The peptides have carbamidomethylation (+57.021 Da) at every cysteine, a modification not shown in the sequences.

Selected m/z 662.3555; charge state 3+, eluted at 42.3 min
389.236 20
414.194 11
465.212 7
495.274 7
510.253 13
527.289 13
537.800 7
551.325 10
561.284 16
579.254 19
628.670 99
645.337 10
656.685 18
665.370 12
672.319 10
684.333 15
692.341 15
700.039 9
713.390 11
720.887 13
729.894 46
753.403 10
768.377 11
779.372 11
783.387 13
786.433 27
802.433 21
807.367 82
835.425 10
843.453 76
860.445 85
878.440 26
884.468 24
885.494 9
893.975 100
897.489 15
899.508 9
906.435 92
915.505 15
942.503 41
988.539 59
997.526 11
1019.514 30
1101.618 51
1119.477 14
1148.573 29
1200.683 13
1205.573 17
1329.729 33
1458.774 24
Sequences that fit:
1) TPTNIEEVLKEGLGDLEK [near certain]
Modified residues: none; Elemental formula: C86H145N21O32; Intensity explained: 59%; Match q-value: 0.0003; Order not fixed by the main ion series: E11-L13, G14-D15, L16-K18
Fragment matches:
m/z 389.236: y3
m/z 561.284: y5
m/z 860.445: y8
m/z 988.539: y9
m/z 1101.618: y10
m/z 1200.683: y11
m/z 1329.729: y12
m/z 665.370: y12^2
m/z 1458.774: y13
m/z 729.894: y13^2
m/z 786.433: y14^2
m/z 843.453: y15^2
m/z 893.975: y16^2
m/z 942.503: y17^2
m/z 628.670: y17^3
m/z 414.194: b4
m/z 527.289: b5
m/z 997.526: b9
m/z 713.390: y7-H2O
m/z 720.887: y13-H2O^2
m/z 510.253: b5-NH3
m/z 656.685: precursor-NH3^3

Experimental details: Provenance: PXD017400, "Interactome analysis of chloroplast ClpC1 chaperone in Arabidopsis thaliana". Species of origin: Arabidopsis thaliana. Conditions of this sample: material: rosette leaf, StrepTactin affinity eluate. Proteins were proteolysed with trypsin. Analysis was carried out on Q Exactive.